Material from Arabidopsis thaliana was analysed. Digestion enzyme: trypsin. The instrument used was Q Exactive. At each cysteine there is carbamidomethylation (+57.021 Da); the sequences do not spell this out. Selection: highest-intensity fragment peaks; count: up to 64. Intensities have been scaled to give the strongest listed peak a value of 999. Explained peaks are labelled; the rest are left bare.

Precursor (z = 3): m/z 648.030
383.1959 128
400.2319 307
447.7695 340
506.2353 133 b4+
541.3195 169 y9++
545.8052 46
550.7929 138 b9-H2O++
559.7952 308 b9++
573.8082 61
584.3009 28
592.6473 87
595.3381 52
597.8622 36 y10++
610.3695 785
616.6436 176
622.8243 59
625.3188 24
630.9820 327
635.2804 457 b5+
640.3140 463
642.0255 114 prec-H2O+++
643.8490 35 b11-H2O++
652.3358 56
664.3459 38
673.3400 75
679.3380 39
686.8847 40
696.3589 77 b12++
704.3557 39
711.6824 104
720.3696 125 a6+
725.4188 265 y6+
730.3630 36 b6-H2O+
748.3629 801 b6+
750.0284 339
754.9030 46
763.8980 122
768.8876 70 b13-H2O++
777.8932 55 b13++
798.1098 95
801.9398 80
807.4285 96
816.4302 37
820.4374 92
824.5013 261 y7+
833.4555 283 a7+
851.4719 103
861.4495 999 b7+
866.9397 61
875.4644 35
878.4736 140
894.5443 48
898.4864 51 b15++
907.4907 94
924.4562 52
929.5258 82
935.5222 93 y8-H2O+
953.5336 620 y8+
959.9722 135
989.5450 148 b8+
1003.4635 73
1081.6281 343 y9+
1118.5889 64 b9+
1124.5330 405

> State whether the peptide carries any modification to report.
No modifications to list.

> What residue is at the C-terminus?
Lysine (K).

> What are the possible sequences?
* ARYDEIIKEVSSYLKK: 0.99

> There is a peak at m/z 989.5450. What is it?
At m/z 989.5450 the ion is b8+, which denotes the first 8 residues (ARYDEIIK), charge 1+.

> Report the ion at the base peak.
The signal at m/z 861.4495 corresponds to b7+, namely the first 7 residues (ARYDEII), charge 1+.

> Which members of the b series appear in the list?
b4, b5, b6, b7, b8, b9, b12, b13 and b15.

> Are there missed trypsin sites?
Number missed: 3, directly after R2, K8 and K15.